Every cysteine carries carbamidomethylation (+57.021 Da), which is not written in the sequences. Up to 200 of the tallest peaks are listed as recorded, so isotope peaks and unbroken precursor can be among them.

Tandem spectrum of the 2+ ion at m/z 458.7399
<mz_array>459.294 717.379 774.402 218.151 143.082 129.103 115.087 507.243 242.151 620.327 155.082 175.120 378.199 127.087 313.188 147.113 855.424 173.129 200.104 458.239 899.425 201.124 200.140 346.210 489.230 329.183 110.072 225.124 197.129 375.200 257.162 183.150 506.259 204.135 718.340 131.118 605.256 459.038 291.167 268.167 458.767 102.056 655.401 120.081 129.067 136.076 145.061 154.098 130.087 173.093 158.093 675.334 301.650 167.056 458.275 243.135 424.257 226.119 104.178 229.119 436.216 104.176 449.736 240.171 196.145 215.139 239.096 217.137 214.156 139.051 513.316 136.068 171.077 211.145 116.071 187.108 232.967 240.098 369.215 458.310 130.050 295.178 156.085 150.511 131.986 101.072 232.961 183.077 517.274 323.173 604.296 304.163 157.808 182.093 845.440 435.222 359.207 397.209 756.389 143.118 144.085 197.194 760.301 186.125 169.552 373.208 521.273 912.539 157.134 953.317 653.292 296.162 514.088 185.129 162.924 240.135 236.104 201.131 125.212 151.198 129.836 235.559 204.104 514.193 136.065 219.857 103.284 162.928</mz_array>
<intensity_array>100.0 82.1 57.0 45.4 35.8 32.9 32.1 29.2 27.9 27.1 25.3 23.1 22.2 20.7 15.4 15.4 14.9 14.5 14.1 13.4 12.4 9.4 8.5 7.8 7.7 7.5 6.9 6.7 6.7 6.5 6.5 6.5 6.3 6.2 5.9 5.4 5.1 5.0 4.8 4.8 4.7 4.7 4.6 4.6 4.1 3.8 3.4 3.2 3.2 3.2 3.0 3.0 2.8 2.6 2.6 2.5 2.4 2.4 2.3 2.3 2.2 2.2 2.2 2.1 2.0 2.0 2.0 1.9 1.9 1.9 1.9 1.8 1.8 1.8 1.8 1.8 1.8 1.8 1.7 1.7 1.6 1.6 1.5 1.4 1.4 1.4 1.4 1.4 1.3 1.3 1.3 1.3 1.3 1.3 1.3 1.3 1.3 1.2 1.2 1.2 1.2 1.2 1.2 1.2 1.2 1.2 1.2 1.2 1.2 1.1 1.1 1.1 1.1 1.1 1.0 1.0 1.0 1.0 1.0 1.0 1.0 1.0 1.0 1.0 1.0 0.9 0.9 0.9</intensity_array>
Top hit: AAGPLESSGK
Estimated confidence: very strong
Modifications: none | Chemical formula: C38H65N11O15 | Calculated mass: 915.4662 Da | Intensity explained: 50% | Bonds covered: 9 of 9 | Protein match: Ribosome-binding protein 1 (Rrbp1, Q99PL5) | Position in protein: 1529-1538 | Organism: Mus musculus
Marked peaks: internal-AG-28 at 101.072, immonium E at 102.056, a2 at 115.087, internal-GP-28 at 127.087, internal-AG at 129.067, y1-18 at 129.103, y1-17 at 130.087, b2 at 143.082, b2 isotope at 144.085, internal-SG at 145.061, y1 at 147.113, internal-GP at 155.082, internal-GP isotope at 156.085, b3-18 at 182.093, internal-PL-28 at 183.150, y2-18 at 186.125, y2-17 at 187.108, b3 at 200.104, y2 at 204.135, internal-PL at 211.145, internal-LE-28 at 215.139, internal-LE-18 at 225.124, internal-AGP at 226.119, internal-LE at 243.135, internal-GPL at 268.167, y3 at 291.167, y4 at 378.199, internal-GPLE at 397.209, precursor-18(2+) at 449.736, y5-18 at 489.230, y5 at 507.243, b6-18 at 521.273, y6 at 620.327, y7 at 717.379, y8-18 at 756.389, y8 at 774.402, y9 at 845.440

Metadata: The biological material was derived from Mus musculus. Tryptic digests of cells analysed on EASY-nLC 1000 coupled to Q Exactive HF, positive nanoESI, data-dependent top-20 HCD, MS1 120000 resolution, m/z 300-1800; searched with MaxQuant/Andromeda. The digesting enzyme was trypsin. Instrument | Q Exactive HF. The peak lists were processed by MaxQuant, which moves fragments of known charge to their 1+ m/z.